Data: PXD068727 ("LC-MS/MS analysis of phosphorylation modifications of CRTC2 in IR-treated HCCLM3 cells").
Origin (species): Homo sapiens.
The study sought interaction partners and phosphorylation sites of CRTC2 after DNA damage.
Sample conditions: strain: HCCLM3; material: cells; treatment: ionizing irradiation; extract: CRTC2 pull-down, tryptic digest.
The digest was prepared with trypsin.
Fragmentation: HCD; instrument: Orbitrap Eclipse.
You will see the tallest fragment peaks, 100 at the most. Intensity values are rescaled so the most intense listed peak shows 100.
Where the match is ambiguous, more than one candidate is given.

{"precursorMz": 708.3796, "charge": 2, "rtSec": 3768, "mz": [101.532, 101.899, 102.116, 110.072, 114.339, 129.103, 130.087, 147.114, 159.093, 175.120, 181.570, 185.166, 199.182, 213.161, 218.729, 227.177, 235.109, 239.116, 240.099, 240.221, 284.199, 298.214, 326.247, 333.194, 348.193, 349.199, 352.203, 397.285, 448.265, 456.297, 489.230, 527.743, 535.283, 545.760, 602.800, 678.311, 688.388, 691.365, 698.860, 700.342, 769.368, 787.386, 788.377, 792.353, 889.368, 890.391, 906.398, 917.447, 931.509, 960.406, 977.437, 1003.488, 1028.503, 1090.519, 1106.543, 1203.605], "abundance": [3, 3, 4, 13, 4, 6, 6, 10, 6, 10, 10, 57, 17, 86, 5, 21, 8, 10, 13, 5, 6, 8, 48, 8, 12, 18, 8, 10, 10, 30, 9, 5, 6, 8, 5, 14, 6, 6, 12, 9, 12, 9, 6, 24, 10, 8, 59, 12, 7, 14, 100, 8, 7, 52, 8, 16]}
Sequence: LVILANNC(cys)PALR (strong, 90%)
Mass error: +1.5 ppm; Cleavages seen: 8 of 11; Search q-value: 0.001; Source protein: Large ribosomal subunit protein eL30 (RPL30, P62888); Location: 45-56; Organism: Homo sapiens; Observed mass: 1414.745 Da
Matched peaks: 175.120 = y1; 185.166 = a2; 199.182 = internal-IL-CO; 213.161 = b2; 227.177 = internal-IL; 298.214 = internal-ILA; 326.247 = b3; 397.285 = internal-VILA; 456.297 = y4; 545.760 = y9^2; 678.311 = y5; 792.353 = y6; 889.368 = y7-NH3; 906.398 = y7; 960.406 = y8-NH3; 977.437 = y8; 1090.519 = y9; 1203.605 = y10